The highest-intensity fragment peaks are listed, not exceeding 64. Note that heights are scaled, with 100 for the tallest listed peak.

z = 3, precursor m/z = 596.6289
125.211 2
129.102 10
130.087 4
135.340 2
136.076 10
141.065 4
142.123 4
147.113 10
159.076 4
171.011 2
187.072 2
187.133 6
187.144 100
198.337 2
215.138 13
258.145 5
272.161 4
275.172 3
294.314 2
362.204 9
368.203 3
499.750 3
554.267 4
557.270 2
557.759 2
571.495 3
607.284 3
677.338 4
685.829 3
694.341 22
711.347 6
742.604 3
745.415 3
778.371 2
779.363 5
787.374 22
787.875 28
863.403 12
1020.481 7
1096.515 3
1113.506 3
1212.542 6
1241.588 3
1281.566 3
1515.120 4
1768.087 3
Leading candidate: TIGEPNRPPDWYSQK
P(correct): 99%
Mods: none; Molecular formula: C80H118N22O25; Monoisotopic mass: 1786.8638 Da; Bond coverage: 8 of 14; Protein's organism: Trichoplusia ni; Neutral mass: 1786.865 Da; Stretches of unproven order: T1-I2, P5-R7, P8-D10, W11-Y12
Fragment ions:
147.113,y1
275.172,y2
362.204,y3
711.347,y5
1020.481,y8
694.341,y11²⁺
787.374,y13²⁺
215.138,b2
272.161,b3
129.102,y1-H2O
130.087,y1-NH3
258.145,y2-NH3
685.829,y11-NH3²⁺
778.371,y13-H2O²⁺
187.144,a2
159.076,internal-GE-CO
187.072,internal-GE
368.203,internal-PNR
677.338,internal-PNRPPD
136.076,imm Y
787.875,y13²⁺ M+1

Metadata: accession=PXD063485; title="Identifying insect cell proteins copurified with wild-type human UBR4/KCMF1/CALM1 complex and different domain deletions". Sample origin: Trichoplusia ni. Sample details: strain: High Five cells; material: purified recombinant human UBR4/KCMF1/CALM1 complex with copurified insect proteins; extract: HisTrap affinity and size-exclusion purification. The digest was prepared with trypsin. MS instrument: Orbitrap Exploris 480 | fragmentation: HCD.